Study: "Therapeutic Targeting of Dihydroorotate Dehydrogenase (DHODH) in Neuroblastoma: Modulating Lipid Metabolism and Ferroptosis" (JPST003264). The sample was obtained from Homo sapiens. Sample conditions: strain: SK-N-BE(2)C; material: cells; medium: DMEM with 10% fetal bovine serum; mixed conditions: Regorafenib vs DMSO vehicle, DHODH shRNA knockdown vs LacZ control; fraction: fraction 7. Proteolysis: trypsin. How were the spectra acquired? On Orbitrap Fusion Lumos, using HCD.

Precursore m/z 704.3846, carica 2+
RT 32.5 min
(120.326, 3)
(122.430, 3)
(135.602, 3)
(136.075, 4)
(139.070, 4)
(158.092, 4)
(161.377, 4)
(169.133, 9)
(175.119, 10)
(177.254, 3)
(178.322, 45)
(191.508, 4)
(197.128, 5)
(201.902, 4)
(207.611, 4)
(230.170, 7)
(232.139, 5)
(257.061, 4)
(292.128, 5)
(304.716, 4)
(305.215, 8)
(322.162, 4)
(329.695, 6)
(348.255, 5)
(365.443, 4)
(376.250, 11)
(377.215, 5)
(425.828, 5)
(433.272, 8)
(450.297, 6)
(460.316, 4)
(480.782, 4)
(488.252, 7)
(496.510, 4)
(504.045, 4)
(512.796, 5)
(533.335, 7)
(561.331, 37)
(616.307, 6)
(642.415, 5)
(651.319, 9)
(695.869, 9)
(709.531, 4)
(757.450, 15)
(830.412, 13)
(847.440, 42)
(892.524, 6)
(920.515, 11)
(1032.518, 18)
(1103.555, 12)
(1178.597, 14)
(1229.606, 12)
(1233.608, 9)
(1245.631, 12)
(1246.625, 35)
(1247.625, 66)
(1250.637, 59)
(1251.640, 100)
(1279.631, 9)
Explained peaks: 847.440: y7+; 561.331: b3+; 1032.518: y9+; 757.450: b5+; 830.412: y7-NH3+; 376.250: b1+; 920.515: b6+; 175.119: y1+; 651.319: y5+; 695.869: p-NH3++; 433.272: b2+; 305.215: cleaved tag; 488.252: y4+; 533.335: a3+; 892.524: a6+; 616.307: internal-PVYQQ; 232.139: y2+; 348.255: a1+; 136.075: Imm-Y; 158.092: y1-NH3+
ID: (tmtpro)-AGQPVYQQGR
How sure: 0.99
PTMs: a TMTpro tag on the N-terminus | Calculated monoisotopic mass: 1406.7591 Da | Bond coverage: 7 of 9 | From protein: [F-actin]-monooxygenase MICAL1 (MICAL1, Q8TDZ2) | Species: Homo sapiens | Neutral mass: 1406.755 Da